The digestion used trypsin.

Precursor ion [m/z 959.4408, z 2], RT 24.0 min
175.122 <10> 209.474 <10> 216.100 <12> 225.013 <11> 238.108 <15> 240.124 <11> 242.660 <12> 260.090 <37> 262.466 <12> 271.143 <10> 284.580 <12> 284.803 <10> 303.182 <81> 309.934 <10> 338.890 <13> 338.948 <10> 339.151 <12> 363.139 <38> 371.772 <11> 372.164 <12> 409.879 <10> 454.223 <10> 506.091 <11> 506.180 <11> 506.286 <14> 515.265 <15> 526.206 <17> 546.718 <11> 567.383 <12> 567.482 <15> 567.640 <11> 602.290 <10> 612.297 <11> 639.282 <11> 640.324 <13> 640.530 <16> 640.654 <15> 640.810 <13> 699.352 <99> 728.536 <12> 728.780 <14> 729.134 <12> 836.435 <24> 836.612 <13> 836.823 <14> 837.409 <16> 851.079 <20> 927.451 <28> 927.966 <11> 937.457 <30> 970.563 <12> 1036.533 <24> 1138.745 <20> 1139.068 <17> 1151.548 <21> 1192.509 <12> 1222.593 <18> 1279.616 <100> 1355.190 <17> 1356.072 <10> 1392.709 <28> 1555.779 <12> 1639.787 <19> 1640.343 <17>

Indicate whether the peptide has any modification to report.
Yes. The peptide carries the following: oxidation on M3.

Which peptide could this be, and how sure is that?
1. NTM[Oxidation]YIGADVTHPSPDQR (prob. 0.99)

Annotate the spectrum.
  1279.62 y12
  699.35 y6
  303.18 y2
  363.14 b3
  937.46 y8
  1392.71 y13
  927.45 precursor-CH4SO²⁺
  1036.53 y9
  1151.55 y10
  1222.59 y11
  526.21 b4
  515.27 y4
  640.32 y12²⁺
  1555.78 y14
  216.10 b2
  639.28 b5
  175.12 y1
  602.29 y5

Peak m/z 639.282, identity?
The peak at m/z 639.282 is the ion b5, which here means the first 5 residues (NTMYI), charge 1+.

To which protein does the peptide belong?
Protein argonaute-2 (AGO2, Q9VUQ5), residues 958 to 974 (other genes whose proteins hold it: 1).

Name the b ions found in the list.
b2, b3, b4 and b5.

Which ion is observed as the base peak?
You are looking at y12 at m/z 1279.616, which corresponds to the last 12 residues (GADVTHPSPDQR), charge 1+.